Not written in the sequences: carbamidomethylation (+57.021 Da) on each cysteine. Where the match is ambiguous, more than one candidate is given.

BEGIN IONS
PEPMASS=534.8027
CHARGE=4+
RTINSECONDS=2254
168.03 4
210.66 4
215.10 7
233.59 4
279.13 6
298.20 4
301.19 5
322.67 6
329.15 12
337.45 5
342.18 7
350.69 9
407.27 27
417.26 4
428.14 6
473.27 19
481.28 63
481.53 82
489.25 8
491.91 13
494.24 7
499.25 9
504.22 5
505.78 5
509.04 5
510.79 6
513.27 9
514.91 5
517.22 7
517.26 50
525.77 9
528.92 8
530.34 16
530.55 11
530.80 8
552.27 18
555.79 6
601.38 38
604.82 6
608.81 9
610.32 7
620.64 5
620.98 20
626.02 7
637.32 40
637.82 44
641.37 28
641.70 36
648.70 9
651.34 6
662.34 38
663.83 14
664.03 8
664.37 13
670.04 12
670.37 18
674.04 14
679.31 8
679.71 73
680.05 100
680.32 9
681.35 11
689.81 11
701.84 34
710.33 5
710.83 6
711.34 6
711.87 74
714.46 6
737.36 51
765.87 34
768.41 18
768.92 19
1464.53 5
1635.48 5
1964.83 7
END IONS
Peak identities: 417.26 -> y3, 530.34 -> y4, 601.38 -> y5, 301.19 -> y5^2+, 714.46 -> y6, 407.27 -> y7^2+, 481.28 -> y12^3+, 641.37 -> y17^3+, 679.71 -> y18^3+, 215.10 -> b2, 329.15 -> b4, 604.82 -> b11^2+, 662.34 -> b12^2+, 711.87 -> b13^2+, 768.41 -> b14^2+, 626.02 -> b17^3+, 664.03 -> b18^3+, 530.55 -> parent-NH3^4+, 530.80 -> parent-NH3^4+ iso1, 641.70 -> y17^3+ iso1, 664.37 -> b18^3+ iso1, 680.05 -> y18^3+ iso1, 768.92 -> b14^2+ iso1
Candidate peptides:
* VDGGLRPVREEDVIAIRNK (secure, 99%)
Modified residues: none
Elemental formula: C91H158N30O29
Calculated mass: 2135.1811 Da
Precursor error: +0.3 ppm
Matched intensity: 47%
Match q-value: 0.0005
Observed mass: 2135.182 Da
Order not shown by the fragments: L5-P7, V8-E11

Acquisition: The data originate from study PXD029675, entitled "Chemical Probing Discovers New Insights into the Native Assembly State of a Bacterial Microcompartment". The sample material stems from Salmonella enterica subsp. enterica serovar Typhimurium str. LT2. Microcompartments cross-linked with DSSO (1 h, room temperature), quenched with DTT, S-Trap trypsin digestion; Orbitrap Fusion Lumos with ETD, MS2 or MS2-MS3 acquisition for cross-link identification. Experimental condition: strain: LT2; treatment: DSSO cross-linker. The digest was prepared with trypsin. MS/MS on Orbitrap Fusion Lumos, fragmentation by CID.